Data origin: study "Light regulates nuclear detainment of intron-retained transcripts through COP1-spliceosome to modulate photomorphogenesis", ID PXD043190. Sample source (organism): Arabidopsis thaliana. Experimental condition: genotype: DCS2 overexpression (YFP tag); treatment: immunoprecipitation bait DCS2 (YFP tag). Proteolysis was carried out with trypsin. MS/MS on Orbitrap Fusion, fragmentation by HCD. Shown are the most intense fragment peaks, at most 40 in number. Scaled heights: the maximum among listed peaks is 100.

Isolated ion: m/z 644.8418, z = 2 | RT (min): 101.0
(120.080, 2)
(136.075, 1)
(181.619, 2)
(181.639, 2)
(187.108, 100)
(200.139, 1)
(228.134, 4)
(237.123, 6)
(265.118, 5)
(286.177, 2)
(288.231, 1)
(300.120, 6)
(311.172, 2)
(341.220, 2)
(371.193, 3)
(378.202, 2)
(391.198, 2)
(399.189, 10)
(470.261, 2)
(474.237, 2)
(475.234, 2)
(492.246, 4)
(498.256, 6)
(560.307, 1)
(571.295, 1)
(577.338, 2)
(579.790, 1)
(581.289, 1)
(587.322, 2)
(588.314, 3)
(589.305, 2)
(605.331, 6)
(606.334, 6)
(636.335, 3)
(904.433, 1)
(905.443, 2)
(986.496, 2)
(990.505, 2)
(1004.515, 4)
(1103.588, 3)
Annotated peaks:
  136.075 immonium Y
  187.108 y2
  200.139 int. LN-28
  228.134 int. LN
  237.123 a2
  265.118 b2
  286.177 y3
  300.120 int. PSD
  341.220 int. LNL
  378.202 b3
  391.198 int. YLN
  399.189 int. PSDV
  474.237 b4-18
  492.246 b4
  498.256 int. PSDVV
  577.338 a5
  587.322 b5-18
  605.331 b5
  636.335 parent-17^2
  904.433 b8
  986.496 b9-17
Best match: TYLNLPSDVVPA [high, 99%]
Modifications: none
Molecular formula: C59H93N13O19
Precursor mass error: -1.6 ppm
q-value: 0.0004
Precursor neutral mass: 1287.669 Da
Termini: one end was not made by the enzyme
Residues whose order the peaks leave open: T1-Y2, P6-D8, P11-A12